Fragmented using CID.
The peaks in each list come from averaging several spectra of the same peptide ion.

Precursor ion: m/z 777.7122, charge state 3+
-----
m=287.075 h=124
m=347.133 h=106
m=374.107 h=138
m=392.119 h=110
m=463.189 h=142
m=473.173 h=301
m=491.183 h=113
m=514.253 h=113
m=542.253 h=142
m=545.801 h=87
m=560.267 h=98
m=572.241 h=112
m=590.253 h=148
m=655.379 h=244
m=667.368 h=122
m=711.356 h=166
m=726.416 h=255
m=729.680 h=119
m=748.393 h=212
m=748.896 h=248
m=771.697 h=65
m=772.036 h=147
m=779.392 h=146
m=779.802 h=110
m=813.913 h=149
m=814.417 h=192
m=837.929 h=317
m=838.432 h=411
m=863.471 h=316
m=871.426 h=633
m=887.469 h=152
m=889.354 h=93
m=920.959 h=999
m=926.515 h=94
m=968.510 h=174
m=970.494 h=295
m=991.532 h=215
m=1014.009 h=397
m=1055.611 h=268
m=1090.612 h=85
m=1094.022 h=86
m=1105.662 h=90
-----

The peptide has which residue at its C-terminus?
R (arginine).

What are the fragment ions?
- 287.075: b3-H2O
- 347.133: int(C[Carbamidomethyl]SV)
- 374.107: b4-H2O
- 392.119: b4
- 463.189: a5
- 473.173: b5-H2O
- 491.183: b5
- 545.801: y10++
- 572.241: b6-H2O
- 590.253: b6
- 655.379: y6
- 726.416: y7
- 729.680: y19+++
- 748.393: y13++
- 748.896: y13++ 13C
- 771.697: precursor-H2O+++
- 772.036: precursor-H2O+++ 13C
- 813.913: y14++
- 814.417: y14++ 13C
- 863.471: y8
- 871.426: y15++
- 920.959: y16++
- 970.494: y17++
- 991.532: y9
- 1014.009: y18++
- 1094.022: y19++

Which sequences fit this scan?
GSC[Carbamidomethyl]SVVDMYELVQHAGNVLPR
Reliability: 99%